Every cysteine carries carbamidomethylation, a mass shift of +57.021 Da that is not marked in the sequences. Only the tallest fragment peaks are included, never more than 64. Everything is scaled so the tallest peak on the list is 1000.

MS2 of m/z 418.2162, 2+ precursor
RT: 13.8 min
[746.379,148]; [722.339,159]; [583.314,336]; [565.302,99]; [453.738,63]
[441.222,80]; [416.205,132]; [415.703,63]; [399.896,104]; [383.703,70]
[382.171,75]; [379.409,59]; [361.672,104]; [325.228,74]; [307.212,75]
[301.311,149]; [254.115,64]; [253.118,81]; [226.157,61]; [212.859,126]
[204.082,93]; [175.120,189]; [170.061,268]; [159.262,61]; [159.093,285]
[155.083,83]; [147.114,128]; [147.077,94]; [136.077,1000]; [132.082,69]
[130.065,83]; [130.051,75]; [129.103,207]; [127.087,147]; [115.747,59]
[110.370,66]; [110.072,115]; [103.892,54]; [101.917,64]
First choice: KPVEEYA [0.85]; or other [0.15]
Modified residues: none | Calculated monoisotopic mass: 834.4123 Da | Bonds covered: 4 of 6 | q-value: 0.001 | Species: Homo sapiens | Termini: one end was not made by the enzyme
Fragment annotation: 253.118 -> y2 | 226.157 -> b2 | 325.228 -> b3 | 583.314 -> b5 | 746.379 -> b6 | 307.212 -> b3-H2O | 565.302 -> b5-H2O | 136.077 -> Imm-Y

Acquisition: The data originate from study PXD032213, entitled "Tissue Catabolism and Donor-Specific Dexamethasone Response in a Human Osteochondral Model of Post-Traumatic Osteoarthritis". The sample was obtained from Homo sapiens. Conditions of this sample: material: explant culture medium; clinical group: normal (Collins grade 0-1); treatment: no treatment; time: pooled medium days 3-21; medium: low-glucose phenol red-free DMEM. Enzymatic digestion was performed using trypsin. Spectra were acquired by HCD fragmentation; the instrument was Q Exactive HF-X.